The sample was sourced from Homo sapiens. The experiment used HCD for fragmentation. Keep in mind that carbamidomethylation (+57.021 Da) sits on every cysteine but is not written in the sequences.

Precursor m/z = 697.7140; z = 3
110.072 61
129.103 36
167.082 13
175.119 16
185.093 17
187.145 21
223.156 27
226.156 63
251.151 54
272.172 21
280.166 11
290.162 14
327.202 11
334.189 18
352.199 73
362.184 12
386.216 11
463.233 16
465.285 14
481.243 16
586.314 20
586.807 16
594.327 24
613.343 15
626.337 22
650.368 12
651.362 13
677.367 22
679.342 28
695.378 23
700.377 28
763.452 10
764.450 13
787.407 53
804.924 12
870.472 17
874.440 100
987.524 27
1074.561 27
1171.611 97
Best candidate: TLHLETPKPSISSSNLNPR 0.99
Modifications: none; Calculated mass: 2090.1120 Da; Backbone bonds with an ion: 15 of 18; Residues whose order the peaks leave open: T1-L2, P7-K8, N15-L16
Marked peaks: 874.440 = y8 | 1171.611 = y11 | 352.199 = b3 | 226.156 = PK internal | 110.072 = imm(H) | 251.151 = LH internal | 787.407 = y7 | 700.377 = y6 | 223.156 = LH-28 internal | 1074.561 = y10 | 987.524 = y9 | 594.327 = b5 | 695.378 = b6 | 677.367 = b6-18 | 626.337 = y17(3+) | 272.172 = y2 | 187.145 = a2 | 586.314 = y11(2+) | 334.189 = b3-18 | 870.472 = y16(2+) | 185.093 = PS internal | 481.243 = HLET internal | 175.119 = y1 | 613.343 = y5 | 465.285 = b4 | 167.082 = PS-18 internal | 804.924 = y15-18(2+) | 386.216 = y3 | 327.202 = TPK internal